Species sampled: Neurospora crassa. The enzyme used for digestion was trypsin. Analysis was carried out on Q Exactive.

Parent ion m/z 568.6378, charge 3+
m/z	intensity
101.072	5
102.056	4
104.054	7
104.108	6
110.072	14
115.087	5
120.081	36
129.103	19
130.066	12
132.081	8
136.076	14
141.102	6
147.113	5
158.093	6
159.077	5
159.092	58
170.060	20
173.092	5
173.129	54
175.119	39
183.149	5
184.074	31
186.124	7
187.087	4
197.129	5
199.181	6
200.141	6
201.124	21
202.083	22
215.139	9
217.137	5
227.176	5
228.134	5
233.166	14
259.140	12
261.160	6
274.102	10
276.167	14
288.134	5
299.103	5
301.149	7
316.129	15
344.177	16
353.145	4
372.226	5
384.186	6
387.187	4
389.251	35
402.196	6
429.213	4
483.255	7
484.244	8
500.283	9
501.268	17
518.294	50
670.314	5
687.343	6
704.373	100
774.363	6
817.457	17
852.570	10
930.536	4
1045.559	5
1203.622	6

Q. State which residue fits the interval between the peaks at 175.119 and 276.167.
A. With a residue mass of 101.048, threonine (T) matches the gap of 101.048.

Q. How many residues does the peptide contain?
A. The peptide has 15 residues.

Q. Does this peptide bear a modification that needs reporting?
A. No modifications to list.

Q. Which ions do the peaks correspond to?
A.
Imm-E	102.056
y1-NH3	158.093
int SA	159.077
Imm-W	159.092
a2	173.129
y1	175.119
y3-H2O++	186.124
int IT-H2O	197.129
int LI-CO	199.181
b2	201.124
int SN	202.083
int IT	215.139
int LI	227.176
y2-NH3	259.140
int SAD	274.102
y2	276.167
int WE-CO	288.134
int SNV	301.149
int WE	316.129
y5-NH3++	344.177
y3-NH3	372.226
b4-H2O	384.186
int SADL	387.187
y3	389.251
b4	402.196
int IWE	429.213
b5-H2O	483.255
b5-NH3	484.244
y4-H2O	500.283
b5	501.268
y4	518.294
y5-NH3	687.343
y5	704.373
b8	774.363
y6	817.457
y7	930.536
y8	1045.559

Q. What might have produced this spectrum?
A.
- SLSNVSADLIWEITR [near certain]

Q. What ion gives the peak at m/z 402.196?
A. The m/z 402.196 peak is b4, meaning the first 4 residues (SLSN), charge 1+.

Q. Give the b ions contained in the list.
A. b2, b4, b5 and b8.

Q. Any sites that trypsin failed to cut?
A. None were missed.